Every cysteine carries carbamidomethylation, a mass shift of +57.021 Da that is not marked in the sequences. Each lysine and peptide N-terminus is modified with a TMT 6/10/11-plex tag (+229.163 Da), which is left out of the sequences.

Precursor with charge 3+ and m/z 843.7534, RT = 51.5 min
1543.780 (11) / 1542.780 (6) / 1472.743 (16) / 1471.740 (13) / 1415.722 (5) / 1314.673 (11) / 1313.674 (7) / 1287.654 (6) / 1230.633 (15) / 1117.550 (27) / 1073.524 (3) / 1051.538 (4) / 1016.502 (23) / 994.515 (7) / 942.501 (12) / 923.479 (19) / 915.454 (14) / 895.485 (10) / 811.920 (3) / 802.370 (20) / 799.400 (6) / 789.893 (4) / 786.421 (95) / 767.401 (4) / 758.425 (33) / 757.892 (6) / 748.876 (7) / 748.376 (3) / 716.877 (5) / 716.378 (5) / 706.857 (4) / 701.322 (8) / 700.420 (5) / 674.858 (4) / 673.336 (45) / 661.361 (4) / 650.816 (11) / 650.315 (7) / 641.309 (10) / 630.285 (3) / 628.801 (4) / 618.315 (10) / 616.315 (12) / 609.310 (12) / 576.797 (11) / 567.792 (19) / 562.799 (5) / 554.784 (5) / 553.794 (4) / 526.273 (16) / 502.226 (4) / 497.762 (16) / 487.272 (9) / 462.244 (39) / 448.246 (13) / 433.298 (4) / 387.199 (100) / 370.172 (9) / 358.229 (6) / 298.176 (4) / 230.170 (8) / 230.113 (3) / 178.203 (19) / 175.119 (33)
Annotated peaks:
y1	175.119
y3	387.199
y4	502.226
y5	630.285
y6	701.322
y7	802.370
y8	915.454
y9	1016.502
y10	1117.550
y11	1230.633
b1	358.229
b2	487.272
b3	616.315
b4	673.336
b5	786.421
b6	923.479
b6++	462.244
b7	994.515
b7++	497.762
b8	1051.538
b8++	526.273
b9++	576.797
b10++	650.315
b11++	706.857
y3-NH3	370.172
y12-CH4SO	1313.674
y14-CH4SO	1471.740
y15-CH4SO	1542.780
b9-H2O++	567.792
b10-H2O++	641.309
b12-H2O++	748.376
a5	758.425
a6	895.485
internal AGT	230.113
whole tag	230.170
y12-CH4SO iso1	1314.673
y14-CH4SO iso1	1472.743
y15-CH4SO iso1	1543.780
ID: QEEGLHAGTM[Oxidation]LTTLTAQDPDR (99%)
Modifications: oxidation on M10 | Precursor error: +0.2 ppm | Matched intensity: 81% | Backbone bonds with an ion: 19 of 20 | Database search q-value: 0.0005 | Source protein: Cadherin-2 (Cdh2, P15116) | Position in protein: 506-526 | Organism: Mus musculus | Precursor neutral mass: 2528.238 Da | Order taken from the database: P19-D20

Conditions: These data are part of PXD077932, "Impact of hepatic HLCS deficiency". Organism(s): Mus musculus. Sample details: run type: fraction series; material: liver; genotype: Hlcs floxed; time: 24 h fasted; tmt mix: eGFP-injected control and iCre-injected Hlcs liver knockout; fraction: 22. The digestion used trypsin. Precursors were fragmented using HCD; instrument: Orbitrap Fusion Lumos.